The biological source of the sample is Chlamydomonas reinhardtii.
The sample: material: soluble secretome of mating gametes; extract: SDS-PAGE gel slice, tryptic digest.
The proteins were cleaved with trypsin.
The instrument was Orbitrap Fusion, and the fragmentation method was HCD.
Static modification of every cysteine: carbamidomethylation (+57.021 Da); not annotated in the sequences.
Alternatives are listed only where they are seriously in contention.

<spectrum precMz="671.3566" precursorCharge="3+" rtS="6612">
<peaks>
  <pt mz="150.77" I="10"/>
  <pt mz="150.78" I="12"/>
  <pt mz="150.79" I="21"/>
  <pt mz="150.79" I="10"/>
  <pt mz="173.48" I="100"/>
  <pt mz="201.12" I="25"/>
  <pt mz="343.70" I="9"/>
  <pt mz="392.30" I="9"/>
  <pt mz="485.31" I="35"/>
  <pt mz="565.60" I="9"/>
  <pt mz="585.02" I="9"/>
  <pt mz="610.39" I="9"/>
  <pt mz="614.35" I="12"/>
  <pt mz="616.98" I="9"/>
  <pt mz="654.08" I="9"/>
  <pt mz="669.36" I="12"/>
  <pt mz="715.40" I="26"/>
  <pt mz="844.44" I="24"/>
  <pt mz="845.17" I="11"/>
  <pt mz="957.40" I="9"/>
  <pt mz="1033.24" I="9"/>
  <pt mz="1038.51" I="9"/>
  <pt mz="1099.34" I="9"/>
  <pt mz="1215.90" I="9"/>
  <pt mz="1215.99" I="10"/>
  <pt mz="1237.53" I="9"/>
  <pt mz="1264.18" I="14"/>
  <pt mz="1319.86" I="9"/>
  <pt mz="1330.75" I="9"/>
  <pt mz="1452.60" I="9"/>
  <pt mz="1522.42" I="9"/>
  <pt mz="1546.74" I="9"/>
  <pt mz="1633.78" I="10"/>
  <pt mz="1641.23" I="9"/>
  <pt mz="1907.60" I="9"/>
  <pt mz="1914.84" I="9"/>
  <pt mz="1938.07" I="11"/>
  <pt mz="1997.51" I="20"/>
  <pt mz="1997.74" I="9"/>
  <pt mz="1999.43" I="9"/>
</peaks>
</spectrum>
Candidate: DINLNVVSAEIETEGPLAK (0.90)
Mods: none
Formula: C87H146N22O32
Calculated mass: 2011.0474 Da
Precursor mass error: +0.3 ppm
Explained intensity: 25%
Backbone bonds with an ion: 5 of 18
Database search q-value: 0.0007
From protein: Uncharacterized protein (CHLRE_01g061077v5, A8JCS8)
Position in protein: 216-234
Taxon: Chlamydomonas reinhardtii
Measured neutral mass: 2011.048 Da
Order taken from the database: D1-V6, V7-I11, G15-K19
Fragment assignments: [(201.12, "a2"), (485.31, "y5"), (614.35, "y6"), (669.36, "b6"), (715.40, "y7"), (844.44, "y8"), (1038.51, "b10-NH3")]